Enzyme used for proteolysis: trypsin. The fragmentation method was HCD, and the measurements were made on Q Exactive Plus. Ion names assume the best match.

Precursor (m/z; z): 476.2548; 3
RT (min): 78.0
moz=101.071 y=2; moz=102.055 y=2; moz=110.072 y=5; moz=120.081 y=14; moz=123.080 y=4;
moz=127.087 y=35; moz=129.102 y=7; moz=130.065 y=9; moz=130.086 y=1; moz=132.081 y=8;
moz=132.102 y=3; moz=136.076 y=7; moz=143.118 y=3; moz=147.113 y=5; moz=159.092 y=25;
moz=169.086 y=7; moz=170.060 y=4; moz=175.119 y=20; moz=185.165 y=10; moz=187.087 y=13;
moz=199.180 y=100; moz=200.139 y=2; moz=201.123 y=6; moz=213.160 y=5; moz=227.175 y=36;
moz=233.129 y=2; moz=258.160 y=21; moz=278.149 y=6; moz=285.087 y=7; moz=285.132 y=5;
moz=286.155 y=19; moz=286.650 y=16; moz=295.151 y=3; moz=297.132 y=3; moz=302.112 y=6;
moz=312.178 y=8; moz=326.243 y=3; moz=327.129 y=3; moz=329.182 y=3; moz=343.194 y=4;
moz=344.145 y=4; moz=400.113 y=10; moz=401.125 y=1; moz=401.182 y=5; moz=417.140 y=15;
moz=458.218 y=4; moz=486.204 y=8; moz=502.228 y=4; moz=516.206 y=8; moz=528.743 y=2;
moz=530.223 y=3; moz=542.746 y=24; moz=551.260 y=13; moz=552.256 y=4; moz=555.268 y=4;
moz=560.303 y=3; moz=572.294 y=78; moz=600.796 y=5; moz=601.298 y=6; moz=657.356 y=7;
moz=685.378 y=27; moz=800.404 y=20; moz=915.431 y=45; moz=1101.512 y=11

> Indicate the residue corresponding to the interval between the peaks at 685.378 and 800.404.
Gap 115.026: aspartate (D), residue mass 115.027.

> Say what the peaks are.
175.119: y1 | 312.178: y2 | 572.294: y4 | 286.650: y4^2 | 685.378: y5 | 343.194: y5^2 | 800.404: y6 | 915.431: y7 | 458.218: y7^2 | 1101.512: y8 | 551.260: y8^2 | 600.796: y9^2 | 227.175: b2 | 326.243: b3 | 295.151: y2-NH3 | 555.268: y4-NH3 | 542.746: y8-NH3^2 | 199.180: a2 | 185.165: int(IV-CO) | 213.160: int(IV) | 258.160: int(VW-CO) | 286.155: int(VW) | 302.112: int(WD) | 344.145: int(DDL) | 401.182: int(VWD) | 417.140: int(WDD) | 516.206: int(VWDD) | 530.223: int(WDDL) | 110.072: imm H | 136.076: imm Y | 159.092: imm W | 601.298: y9^2 iso1

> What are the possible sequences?
* LIVWDDLPYHR, probability 0.99

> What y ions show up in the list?
y1, y2, y4, y5, y6, y7, y8 and y9.